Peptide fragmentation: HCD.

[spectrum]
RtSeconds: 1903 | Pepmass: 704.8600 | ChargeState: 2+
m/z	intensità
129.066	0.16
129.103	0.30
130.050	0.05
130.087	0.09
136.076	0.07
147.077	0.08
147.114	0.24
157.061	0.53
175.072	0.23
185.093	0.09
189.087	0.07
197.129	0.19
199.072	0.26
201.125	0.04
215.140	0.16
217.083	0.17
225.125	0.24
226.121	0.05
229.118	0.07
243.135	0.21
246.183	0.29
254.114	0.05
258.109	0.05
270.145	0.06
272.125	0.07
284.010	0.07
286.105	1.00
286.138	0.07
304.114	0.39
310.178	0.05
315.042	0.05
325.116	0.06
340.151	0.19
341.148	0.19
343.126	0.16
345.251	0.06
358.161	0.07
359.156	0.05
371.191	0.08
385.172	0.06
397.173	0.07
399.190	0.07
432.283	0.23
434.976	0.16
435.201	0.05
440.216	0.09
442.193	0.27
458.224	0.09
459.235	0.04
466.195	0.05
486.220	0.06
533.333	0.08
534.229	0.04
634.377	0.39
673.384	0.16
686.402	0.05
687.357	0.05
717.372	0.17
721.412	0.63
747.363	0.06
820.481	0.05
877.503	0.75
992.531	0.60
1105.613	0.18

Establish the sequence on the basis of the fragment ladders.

At charge 2+, a precursor m/z of 704.8600 gives a neutral mass of 1407.705 Da.

y series | from C-terminus | start H2O + H+ (19.018):
y1 147.114: +128.096 = K
y2 246.183: +99.069 = V
y3 345.251: +99.068 = V
y4 432.283: +87.032 = S
y5 533.333: +101.050 = T
y6 634.377: +101.044 = T
y7 721.412: +87.035 = S
y8 820.481: +99.069 = V
y9 877.503: +57.022 = G
y10 992.531: +115.028 = a mass that would fit D
y11 1105.613: +113.082 = L/I
From the last y ion to the whole peptide (MH+): 303.10 = an unassigned stretch

Start at 1.007 (a proton) and follow the b series from the N-terminus:
b2 175.072: +174.065 = a mass that would fit S + S
b3 304.114: +129.042 = E

What the steps support is <174.065>EL<115.028>GVSTTSVVK; they leave the rest open. Any L could be I.

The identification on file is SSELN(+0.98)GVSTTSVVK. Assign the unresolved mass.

174.065: SS, 174.064 by calculation
115.028: N(+0.98), 115.027 by calculation
The peptide's calculated mass is 1407.709 Da.

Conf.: high, 90%
Labelled peaks:
m/z 286.11: b3-H2O
m/z 877.50: y9
m/z 721.41: y7
m/z 992.53: y10
m/z 157.06: b2-H2O
m/z 304.11: b3
m/z 634.38: y6
m/z 129.10: y1-H2O
m/z 246.18: y2
m/z 199.07: int. SE-H2O
m/z 225.13: int. EL-H2O
m/z 147.11: y1
m/z 175.07: b2
m/z 432.28: y4
m/z 243.14: int. EL
m/z 340.15: int. ELN(+0.98)-H2O
m/z 1105.61: y11
m/z 217.08: int. SE
m/z 215.14: int. EL-CO
m/z 130.09: y1-NH3
m/z 147.08: a2
m/z 533.33: y5
m/z 189.09: int. ST
m/z 399.19: b4-H2O
m/z 272.13: int. N(+0.98)GV
m/z 229.12: int. LN(+0.98)
m/z 358.16: int. ELN(+0.98)
m/z 345.25: y3
m/z 820.48: y8
m/z 359.16: int. N(+0.98)GVS
m/z 201.13: int. LN(+0.98)-CO